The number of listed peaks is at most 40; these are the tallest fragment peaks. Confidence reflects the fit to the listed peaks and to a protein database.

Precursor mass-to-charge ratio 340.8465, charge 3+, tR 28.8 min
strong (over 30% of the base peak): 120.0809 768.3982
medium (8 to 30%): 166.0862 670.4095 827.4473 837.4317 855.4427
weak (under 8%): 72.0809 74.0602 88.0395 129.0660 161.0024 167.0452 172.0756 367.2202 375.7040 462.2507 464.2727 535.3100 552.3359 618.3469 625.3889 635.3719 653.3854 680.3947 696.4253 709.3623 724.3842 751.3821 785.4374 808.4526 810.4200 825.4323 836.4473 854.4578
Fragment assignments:
mz,ion
166.0862,y1
552.3359,b5
653.3854,b6
855.4427,b8
367.2202,b3-NH3
464.2727,b4-NH3
535.3100,b5-NH3
635.3719,b6-H2O
751.3821,b7-NH3
375.7040,b7-H2O++
837.4317,b8-H2O
625.3889,a6
827.4473,a8
74.0602,Imm-T
88.0395,Imm-D
120.0809,Imm-F
ID: RARPATDSF
P(correct): 98%
Close rivals: nothing close
Modified residues: none; Elemental formula: C43H69N15O14; Calculated monoisotopic mass: 1019.5148 Da; Mass error: +2.8 ppm; Bond coverage: 3 of 8; Source protein: Eukaryotic translation initiation factor 4B (EIF4B, P23588); Location: 200-208; Order taken from the database: R1-A5, D7-S8

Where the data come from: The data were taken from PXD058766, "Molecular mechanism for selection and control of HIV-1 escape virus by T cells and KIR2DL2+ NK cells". The study covers Homo sapiens and Human immunodeficiency virus 1. Conditions of this sample: strain: CD4.221-C*12:02; material: B lymphoblastoid cells; treatment: HIV-1 NL4-3 PolV472A infection; genotype: virus Pol V472A mutant; time: 3 days post infection; extract: HLA class I peptides (W6/32 immunoprecipitation); fraction: even fraction pool. The peptides under study were measured in the absence of a protease digestion step. The peptides were measured on Q Exactive HF.